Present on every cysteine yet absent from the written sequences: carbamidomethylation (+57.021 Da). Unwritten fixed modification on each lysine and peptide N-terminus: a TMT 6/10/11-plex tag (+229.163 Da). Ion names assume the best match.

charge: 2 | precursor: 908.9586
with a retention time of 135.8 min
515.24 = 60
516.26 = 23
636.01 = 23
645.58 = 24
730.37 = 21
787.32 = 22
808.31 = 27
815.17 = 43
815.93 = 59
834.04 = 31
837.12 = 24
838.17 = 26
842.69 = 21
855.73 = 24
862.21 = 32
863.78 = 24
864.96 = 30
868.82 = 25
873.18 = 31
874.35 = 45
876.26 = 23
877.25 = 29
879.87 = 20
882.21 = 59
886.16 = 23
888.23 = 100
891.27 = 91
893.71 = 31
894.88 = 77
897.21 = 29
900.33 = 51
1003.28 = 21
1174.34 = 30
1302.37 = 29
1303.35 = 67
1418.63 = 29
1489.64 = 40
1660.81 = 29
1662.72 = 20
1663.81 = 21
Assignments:
b3 or y8²⁺	515.24
y7	882.21
y11	1302.37
Plausible peptides: {"VADEGSFTCFVSIR": "60%"}
Precursor neutral mass: 1815.903 Da

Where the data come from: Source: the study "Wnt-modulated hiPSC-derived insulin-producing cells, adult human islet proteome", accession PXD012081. The sample material stems from Homo sapiens. Experimental condition: run type: fraction series; material: hiPSC-derived pancreatic endocrine cells and adult pancreatic islets (mixed in TMT pool); extract: basic pH reversed-phase peptide fraction. The proteins had been digested by trypsin. Spectra were recorded on Orbitrap Fusion using CID fragmentation. The fragment scans are low resolution (about ±0.5 m/z).